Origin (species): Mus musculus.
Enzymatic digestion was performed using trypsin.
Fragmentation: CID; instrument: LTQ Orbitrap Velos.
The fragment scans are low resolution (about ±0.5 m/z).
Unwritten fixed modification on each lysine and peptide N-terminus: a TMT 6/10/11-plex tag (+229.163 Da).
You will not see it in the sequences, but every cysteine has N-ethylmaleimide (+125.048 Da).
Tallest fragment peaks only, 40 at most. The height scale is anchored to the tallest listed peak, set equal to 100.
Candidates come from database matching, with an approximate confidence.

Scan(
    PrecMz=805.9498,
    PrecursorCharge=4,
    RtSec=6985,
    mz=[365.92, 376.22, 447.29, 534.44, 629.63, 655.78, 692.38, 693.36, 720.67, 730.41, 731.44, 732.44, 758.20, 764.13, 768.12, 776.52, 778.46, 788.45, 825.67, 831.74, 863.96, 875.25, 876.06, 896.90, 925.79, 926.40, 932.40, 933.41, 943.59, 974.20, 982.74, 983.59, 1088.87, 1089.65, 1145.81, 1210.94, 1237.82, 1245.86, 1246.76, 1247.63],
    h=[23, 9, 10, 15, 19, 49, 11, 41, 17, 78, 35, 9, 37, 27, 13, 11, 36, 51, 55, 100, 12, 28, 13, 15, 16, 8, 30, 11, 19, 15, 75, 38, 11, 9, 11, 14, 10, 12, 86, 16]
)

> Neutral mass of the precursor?
Subtract 1.00728 from the m/z and multiply the result by 4: 3219.770 Da.

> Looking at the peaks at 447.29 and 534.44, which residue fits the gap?
Gap of 87.15 observed, consistent with residue mass 87.03 for serine (S).

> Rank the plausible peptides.
1. KNFEVMDLVDVNTPDLMAPVSAK (99%)

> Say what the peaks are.
y1 at 376.22; y2 at 447.29; y3 at 534.44; y5 at 730.41; y5^2+ at 365.92; y10^2+ at 629.63; b9^2+ at 768.12; b10^2+ at 825.67; b11^2+ at 875.25; b13^2+ at 982.74; b15^2+ at 1088.87; b17^2+ at 1210.94; y7 or b12^2+ at 932.40; y5 isotope at 731.44

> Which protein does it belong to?
Thioredoxin-interacting protein (Txnip, Q8BG60), residues 142 to 164.

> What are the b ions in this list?
b9, b10, b11, b13, b15 and b17.

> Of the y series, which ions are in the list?
y1, y2, y3, y5 and y10.